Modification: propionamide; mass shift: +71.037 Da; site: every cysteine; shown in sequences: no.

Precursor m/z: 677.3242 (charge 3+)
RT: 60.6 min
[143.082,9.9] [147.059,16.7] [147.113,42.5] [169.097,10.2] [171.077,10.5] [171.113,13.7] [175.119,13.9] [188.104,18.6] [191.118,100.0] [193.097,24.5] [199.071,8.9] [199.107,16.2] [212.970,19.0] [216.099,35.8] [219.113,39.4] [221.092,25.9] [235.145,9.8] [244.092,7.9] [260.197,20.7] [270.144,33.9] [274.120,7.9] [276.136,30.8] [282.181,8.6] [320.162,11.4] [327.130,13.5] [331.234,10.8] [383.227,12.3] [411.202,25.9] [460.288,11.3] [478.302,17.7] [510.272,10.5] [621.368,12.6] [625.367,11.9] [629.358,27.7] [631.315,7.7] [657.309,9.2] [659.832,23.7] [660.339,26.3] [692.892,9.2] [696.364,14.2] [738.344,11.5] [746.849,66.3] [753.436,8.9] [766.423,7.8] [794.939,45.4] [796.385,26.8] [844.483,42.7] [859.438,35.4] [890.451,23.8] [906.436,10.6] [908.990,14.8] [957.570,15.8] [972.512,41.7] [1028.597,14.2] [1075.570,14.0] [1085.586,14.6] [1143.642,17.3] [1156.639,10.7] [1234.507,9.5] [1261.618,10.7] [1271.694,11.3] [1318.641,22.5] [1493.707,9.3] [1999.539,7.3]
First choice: AFGYVCGGEGQHQFFAIK - confident, 99%
Molecular formula: C94H132N24O25S; Theoretical neutral mass: 2028.9516 Da; Bond coverage: 13 of 17; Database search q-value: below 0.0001; Protein match: DAB adaptor protein 2 (DAB2, F1N371); Protein positions: 133-150; Precursor neutral mass: 2028.951 Da
Matched peaks: a2+ 191.118, y13++ 746.849, y1+ 147.113, b2+ 219.113, b3+ 276.136, y14++ 796.385, y12++ isotope 660.339, y12++ 659.832, y12+ 1318.641, y2+ 260.197, y4+ 478.302, y9+ 1075.570, y5+ 625.367, y13-NH3++ 738.344, int. GYV 320.162, y4-H2O+ 460.288, y3+ 331.234, y11+ 1261.618, y16++ 906.436, y6+ 753.436, int. GGE 244.092, y11++ 631.315

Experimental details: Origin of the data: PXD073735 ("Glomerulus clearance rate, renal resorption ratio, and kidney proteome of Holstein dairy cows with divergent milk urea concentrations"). The sample analysed here came from Bos taurus. The study asks why Holstein dairy cows with high milk urea concentrations have lower renal clearance of urea, uric acid and creatinine. It compares renal clearance and the kidney cortex and medulla proteome of 9 high-milk-urea cows with 9 low-milk-urea cows kept on the same diet. Recorded for this sample: strain: German Holstein; material: kidney cortex and medulla; medium: total mixed ration, 15% crude protein. Digestion was done with trypsin. The spectra were recorded on Q Exactive HF.